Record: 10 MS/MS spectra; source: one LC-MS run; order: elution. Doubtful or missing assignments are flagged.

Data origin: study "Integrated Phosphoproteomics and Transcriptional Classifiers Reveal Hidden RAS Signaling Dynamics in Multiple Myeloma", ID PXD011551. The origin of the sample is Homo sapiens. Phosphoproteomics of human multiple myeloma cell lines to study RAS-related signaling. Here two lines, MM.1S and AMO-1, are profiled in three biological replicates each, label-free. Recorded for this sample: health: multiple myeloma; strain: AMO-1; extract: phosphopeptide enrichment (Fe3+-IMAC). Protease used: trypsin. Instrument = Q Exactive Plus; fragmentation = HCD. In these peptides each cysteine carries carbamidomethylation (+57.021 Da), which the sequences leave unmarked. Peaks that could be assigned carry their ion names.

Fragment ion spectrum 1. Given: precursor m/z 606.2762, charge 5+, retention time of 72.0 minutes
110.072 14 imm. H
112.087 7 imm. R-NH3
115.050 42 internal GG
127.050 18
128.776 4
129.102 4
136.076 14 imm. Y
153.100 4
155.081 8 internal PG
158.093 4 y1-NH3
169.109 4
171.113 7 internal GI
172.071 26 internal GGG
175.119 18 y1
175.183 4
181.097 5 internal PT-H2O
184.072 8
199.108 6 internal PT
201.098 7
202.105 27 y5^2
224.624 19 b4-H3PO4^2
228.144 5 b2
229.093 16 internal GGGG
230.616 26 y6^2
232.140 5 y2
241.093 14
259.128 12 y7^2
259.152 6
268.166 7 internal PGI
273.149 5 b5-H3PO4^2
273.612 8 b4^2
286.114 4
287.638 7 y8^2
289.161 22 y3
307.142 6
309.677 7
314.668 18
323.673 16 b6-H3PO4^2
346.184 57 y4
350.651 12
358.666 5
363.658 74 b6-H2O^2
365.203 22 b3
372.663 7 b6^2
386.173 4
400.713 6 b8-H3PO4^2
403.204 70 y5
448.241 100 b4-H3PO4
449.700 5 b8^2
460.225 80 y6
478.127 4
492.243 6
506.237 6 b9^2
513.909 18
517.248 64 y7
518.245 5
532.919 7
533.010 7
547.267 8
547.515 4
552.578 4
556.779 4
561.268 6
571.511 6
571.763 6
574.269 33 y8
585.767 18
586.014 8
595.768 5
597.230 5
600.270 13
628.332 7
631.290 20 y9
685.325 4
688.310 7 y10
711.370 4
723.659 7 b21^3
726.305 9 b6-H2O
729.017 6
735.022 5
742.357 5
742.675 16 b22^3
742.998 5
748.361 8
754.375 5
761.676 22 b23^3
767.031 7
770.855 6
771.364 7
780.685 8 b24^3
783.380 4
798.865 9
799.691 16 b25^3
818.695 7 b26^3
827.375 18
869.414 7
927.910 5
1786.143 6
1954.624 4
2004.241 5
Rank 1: RAHT(+79.97)PTPGIYMGRPTHSGGGGGGGGGGGGGGGGR (prob. 0.98)
Error: +0.6 ppm; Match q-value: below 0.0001; Neutral mass: 3026.345 Da

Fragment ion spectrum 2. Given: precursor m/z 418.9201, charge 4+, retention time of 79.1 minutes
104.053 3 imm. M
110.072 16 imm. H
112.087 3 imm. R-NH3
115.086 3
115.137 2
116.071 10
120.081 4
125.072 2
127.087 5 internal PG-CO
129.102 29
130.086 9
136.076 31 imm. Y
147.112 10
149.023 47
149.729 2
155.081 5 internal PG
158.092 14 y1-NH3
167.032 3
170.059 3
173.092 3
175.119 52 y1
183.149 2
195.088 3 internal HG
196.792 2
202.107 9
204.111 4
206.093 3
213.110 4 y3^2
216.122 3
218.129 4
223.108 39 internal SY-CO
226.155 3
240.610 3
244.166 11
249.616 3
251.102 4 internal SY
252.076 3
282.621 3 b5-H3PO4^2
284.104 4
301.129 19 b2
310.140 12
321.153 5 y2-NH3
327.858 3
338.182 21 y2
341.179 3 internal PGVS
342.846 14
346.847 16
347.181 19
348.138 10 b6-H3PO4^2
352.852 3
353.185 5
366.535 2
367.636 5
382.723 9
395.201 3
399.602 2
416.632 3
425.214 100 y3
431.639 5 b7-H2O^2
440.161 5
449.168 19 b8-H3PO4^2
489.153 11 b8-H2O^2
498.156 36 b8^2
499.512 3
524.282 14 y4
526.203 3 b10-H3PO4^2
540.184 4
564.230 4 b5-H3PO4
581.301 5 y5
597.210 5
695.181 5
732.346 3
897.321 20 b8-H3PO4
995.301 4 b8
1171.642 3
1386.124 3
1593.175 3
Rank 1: YHGHS(+79.97)MSDPGVSYR (prob. 0.95)
Error: +0.7 ppm; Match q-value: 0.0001; Neutral mass: 1671.651 Da

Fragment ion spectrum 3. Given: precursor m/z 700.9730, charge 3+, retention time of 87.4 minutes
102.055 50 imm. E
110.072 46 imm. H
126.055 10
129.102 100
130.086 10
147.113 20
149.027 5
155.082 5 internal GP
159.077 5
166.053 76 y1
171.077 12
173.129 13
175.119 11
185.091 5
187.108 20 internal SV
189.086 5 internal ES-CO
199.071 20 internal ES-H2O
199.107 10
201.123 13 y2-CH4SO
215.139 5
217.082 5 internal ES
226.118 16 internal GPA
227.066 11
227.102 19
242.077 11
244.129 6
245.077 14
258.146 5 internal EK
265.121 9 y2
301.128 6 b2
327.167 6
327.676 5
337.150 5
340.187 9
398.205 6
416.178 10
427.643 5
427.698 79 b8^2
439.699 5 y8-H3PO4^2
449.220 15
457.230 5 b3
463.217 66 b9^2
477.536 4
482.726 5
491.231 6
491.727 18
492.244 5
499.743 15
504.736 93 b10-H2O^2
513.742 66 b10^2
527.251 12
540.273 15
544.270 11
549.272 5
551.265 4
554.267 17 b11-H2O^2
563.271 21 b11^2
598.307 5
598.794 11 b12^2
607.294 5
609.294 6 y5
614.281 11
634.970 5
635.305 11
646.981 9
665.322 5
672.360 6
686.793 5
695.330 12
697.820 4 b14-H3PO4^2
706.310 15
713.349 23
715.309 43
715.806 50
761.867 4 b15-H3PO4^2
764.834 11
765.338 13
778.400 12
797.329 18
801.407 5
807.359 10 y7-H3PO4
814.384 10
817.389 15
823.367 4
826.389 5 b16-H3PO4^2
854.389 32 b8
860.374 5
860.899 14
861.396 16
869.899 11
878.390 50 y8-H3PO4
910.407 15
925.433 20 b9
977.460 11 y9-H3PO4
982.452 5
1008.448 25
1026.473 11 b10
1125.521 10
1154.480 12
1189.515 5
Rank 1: HYRGPAGDATVAS(+79.97)EKESVM(+15.99) (prob. 0.99)
Error: -0.6 ppm; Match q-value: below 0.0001; Neutral mass: 2099.897 Da

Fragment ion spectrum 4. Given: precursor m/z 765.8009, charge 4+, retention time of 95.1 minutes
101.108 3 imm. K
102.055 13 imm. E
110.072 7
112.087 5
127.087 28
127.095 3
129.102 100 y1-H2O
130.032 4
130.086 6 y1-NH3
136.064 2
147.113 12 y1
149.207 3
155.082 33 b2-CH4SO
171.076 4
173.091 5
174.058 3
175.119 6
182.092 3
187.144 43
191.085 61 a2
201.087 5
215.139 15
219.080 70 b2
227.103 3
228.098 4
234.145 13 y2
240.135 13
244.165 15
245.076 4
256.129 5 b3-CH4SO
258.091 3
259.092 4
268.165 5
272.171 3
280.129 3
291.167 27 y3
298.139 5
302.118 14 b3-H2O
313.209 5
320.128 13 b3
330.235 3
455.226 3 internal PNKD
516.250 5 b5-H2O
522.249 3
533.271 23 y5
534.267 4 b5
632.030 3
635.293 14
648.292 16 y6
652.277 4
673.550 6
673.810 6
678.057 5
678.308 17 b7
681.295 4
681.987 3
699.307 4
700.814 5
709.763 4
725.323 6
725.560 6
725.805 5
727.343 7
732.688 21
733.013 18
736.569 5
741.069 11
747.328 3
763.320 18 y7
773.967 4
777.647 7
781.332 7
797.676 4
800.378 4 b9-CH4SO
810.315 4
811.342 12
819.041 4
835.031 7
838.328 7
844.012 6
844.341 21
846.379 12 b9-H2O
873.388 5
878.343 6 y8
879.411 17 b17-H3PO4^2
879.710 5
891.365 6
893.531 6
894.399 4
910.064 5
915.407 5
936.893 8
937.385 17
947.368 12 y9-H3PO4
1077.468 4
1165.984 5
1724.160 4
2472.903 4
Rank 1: M(+15.99)ATLTSGGEKPNKDLES(+79.97)CS(+79.97)DDDNQGSK (prob. 0.75); else M(+15.99)ATLTS(+79.97)GGEKPNKDLESCS(+79.97)DDDNQGSK (prob. 0.15)
The peaks do not settle the modification site.
Neutral mass: 3059.174 Da

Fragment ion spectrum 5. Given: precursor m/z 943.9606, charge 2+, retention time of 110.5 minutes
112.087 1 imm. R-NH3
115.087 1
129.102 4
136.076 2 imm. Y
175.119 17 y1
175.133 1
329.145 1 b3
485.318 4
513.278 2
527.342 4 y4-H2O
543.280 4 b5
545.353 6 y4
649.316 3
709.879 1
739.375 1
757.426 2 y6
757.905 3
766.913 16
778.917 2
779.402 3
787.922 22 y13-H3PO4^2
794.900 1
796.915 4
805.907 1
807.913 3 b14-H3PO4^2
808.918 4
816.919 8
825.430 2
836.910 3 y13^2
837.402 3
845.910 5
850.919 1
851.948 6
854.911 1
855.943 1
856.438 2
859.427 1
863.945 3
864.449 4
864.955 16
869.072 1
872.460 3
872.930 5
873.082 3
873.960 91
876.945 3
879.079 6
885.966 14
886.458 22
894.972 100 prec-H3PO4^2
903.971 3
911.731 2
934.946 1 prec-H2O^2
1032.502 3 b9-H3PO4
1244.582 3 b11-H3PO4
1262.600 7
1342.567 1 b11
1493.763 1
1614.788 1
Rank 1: VDNLTYRTS(+79.97)PDTLRR (prob. 0.75); else VDNLTYRT(+79.97)SPDTLRR (prob. 0.10)
The peaks do not settle the modification site.
Neutral mass: 1885.907 Da

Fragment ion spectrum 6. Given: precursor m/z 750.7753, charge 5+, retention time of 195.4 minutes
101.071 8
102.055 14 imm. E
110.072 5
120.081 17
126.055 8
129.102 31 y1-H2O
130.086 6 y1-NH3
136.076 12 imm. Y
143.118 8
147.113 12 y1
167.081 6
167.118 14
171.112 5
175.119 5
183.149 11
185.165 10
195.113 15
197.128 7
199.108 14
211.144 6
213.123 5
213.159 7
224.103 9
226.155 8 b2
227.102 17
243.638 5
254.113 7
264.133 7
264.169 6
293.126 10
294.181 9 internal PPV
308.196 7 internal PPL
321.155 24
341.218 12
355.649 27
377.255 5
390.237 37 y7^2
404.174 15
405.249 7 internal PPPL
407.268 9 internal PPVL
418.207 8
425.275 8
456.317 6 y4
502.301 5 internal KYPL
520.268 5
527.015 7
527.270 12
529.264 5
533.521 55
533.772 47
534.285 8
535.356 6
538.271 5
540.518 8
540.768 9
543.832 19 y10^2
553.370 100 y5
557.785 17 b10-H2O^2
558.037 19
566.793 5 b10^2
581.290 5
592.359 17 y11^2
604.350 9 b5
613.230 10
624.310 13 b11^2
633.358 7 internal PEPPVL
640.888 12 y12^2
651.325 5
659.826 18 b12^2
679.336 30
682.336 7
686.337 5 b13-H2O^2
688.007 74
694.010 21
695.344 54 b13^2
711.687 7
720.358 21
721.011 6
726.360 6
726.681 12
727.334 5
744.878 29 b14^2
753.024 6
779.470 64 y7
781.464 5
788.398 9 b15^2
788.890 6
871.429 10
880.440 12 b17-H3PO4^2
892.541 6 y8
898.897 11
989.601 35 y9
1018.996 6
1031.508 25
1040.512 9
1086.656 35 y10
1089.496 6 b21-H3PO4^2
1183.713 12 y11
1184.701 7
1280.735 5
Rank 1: KPSKYPLCSADAAVSTT(+79.97)PPGS(+79.97)PPPPPPLPEPPVLK (prob. 0.70); else KPSKYPLCSADAAVST(+79.97)TPPGS(+79.97)PPPPPPLPEPPVLK (prob. 0.20); else KPSKYPLCSADAAVST(+79.97)T(+79.97)PPGSPPPPPPLPEPPVLK (prob. 0.05)
The peaks do not settle the modification site.
Neutral mass: 3748.840 Da

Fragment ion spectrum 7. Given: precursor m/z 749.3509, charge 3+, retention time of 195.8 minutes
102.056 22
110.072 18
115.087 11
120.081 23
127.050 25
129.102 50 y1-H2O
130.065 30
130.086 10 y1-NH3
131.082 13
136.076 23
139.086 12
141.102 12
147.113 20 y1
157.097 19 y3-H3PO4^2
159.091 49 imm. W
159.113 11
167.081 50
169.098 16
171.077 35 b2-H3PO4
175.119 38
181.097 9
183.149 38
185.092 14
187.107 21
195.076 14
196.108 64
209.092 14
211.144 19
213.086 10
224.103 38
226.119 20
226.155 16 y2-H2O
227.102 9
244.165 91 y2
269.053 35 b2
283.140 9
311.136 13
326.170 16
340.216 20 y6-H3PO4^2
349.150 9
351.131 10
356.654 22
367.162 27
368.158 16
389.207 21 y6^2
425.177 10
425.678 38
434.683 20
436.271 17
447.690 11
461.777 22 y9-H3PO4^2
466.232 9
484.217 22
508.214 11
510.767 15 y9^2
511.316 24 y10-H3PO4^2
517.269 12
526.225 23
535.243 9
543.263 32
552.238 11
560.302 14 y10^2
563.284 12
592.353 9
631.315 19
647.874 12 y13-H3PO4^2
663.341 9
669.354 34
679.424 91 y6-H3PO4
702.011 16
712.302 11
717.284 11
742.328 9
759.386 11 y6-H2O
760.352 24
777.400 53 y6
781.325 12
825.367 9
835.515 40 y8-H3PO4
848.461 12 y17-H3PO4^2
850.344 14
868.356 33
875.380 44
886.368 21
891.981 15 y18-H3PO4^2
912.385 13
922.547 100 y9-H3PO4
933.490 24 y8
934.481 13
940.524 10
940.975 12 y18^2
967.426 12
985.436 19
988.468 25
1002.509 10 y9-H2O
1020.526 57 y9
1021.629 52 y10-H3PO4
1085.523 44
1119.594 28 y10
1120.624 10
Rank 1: TS(+79.97)PSGGTWSSVVSGVPRLS(+79.97)PK (prob. 0.95)
Error: +5.7 ppm; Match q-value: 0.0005; Neutral mass: 2245.031 Da

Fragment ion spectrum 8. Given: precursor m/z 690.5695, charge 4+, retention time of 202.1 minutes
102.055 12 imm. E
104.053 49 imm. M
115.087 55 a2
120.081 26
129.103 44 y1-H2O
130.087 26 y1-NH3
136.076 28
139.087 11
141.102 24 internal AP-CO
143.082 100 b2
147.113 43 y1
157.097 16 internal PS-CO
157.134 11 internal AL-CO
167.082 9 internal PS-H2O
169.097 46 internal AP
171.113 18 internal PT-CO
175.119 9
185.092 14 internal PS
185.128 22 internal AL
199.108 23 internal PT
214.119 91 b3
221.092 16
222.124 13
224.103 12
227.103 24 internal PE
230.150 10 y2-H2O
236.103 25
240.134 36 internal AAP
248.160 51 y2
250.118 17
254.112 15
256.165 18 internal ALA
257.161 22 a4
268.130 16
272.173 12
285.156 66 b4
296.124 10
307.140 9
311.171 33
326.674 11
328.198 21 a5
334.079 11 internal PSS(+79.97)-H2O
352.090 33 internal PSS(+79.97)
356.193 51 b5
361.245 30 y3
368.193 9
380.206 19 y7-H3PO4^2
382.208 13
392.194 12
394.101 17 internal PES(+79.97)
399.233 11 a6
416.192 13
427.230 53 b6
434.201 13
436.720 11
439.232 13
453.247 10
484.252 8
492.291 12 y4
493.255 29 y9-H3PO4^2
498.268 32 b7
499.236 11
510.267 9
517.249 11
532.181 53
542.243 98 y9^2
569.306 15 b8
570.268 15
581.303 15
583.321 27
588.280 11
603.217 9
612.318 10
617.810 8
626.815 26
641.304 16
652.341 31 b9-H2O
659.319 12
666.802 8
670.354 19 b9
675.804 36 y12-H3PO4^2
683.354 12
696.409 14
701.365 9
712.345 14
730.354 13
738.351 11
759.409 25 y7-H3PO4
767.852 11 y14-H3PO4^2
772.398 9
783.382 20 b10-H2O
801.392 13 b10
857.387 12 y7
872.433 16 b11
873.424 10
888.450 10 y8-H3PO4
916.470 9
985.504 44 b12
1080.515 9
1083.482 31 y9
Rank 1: AAAAAAAATMALAAPSS(+79.97)PTPES(+79.97)PTMLTK (prob. 0.70); else AAAAAAAATMALAAPSSPT(+79.97)PES(+79.97)PTMLTK (prob. 0.15); else AAAAAAAATMALAAPSS(+79.97)PTPESPT(+79.97)MLTK (prob. 0.05)
The peaks do not settle the modification site.
Neutral mass: 2758.249 Da

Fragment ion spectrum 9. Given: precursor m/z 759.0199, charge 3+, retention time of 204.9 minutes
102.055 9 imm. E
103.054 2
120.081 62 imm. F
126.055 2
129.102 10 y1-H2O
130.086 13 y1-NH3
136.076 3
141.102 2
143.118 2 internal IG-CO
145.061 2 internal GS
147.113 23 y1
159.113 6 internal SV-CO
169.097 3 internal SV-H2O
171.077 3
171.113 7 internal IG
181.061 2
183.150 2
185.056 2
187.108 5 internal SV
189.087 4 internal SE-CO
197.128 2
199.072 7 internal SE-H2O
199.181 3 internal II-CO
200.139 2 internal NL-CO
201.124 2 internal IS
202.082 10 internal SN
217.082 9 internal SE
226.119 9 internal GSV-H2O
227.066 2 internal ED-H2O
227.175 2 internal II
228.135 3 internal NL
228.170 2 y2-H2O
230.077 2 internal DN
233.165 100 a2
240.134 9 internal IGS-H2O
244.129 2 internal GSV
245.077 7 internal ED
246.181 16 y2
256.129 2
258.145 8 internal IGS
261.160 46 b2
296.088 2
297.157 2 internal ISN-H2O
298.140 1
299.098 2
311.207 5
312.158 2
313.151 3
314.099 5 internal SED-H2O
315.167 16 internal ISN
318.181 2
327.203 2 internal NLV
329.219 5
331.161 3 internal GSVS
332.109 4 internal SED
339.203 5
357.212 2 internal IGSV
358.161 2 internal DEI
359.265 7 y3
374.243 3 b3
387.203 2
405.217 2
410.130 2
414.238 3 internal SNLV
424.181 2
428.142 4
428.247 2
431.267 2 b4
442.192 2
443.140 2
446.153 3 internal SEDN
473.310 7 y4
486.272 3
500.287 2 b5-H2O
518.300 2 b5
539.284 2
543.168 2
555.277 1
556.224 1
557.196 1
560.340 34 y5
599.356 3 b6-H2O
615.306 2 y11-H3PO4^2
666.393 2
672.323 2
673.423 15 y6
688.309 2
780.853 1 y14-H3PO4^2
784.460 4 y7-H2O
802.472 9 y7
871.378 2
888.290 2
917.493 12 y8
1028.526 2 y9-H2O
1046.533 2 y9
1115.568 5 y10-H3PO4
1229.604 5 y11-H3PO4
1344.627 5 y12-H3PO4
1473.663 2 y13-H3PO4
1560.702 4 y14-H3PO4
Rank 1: FIIGSVSEDNS(+79.97)EDEISNLVK (prob. 0.98)
Error: +3.3 ppm; Neutral mass: 2274.038 Da

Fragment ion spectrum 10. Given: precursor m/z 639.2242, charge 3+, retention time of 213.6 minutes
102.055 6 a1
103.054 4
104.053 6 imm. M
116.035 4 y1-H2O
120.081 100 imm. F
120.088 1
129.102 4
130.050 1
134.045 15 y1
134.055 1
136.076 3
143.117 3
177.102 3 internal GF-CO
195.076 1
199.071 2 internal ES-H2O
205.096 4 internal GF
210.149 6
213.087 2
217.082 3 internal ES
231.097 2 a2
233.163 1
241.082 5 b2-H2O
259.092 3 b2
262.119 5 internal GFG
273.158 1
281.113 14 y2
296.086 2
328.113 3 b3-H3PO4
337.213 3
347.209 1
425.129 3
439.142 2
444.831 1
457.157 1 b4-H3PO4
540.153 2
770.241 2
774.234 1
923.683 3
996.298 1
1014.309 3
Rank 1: EES(+79.97)EESDEDMGFGLFD (prob. 0.55); else EESEES(+79.97)DEDMGFGLFD (prob. 0.35)
The peaks do not settle the modification site.
Neutral mass: 1914.651 Da